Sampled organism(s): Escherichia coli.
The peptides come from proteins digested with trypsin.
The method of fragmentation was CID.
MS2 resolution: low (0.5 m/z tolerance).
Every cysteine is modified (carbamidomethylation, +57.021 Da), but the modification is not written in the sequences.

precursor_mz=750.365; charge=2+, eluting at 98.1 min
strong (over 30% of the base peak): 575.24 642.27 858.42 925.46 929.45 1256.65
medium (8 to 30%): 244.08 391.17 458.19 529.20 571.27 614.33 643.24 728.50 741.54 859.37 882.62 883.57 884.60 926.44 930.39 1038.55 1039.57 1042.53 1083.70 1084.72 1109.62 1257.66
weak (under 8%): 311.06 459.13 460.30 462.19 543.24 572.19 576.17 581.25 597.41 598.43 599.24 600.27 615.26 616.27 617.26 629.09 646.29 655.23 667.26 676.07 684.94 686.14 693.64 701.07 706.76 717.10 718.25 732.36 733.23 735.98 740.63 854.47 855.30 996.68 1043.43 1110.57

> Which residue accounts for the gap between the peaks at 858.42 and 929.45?
gap=71.03; residue=alanine (A); residue mass=71.04

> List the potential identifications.
FYFIAPDALAM[+15.9949]PQ 99%

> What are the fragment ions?
y8 at 858.42, b5 at 642.27, y9 at 929.45, b11 at 1256.65, b8 at 925.46, y5 at 575.24, b4 at 571.27, b9 at 1038.55, b11+i at 1257.66, y8+i at 859.37, y2 at 244.08, b10 at 1109.62, b3 at 458.19, y9+i at 930.39, b5+i at 643.24, precursor-H2O^2 at 741.54, b8+i at 926.44, y10 at 1042.53, a5 at 614.33, y3 at 391.17, b9+i at 1039.57, b7 at 854.47, y4 at 462.19, a4 at 543.24, y5+i at 576.17, b2 at 311.06, y6 at 646.29, b10+i at 1110.57, y10+i at 1043.43, b4+i at 572.19, b7+i at 855.30, b3+i at 459.13

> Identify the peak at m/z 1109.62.
The ion b10 accounts for m/z 1109.62: the first 10 residues (FYFIAPDALA), charge 1+.

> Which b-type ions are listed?
b2, b3, b4, b5, b7, b8, b9, b10 and b11.

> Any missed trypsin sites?
No.

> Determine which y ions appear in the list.
y2, y3, y4, y5, y6, y8, y9 and y10.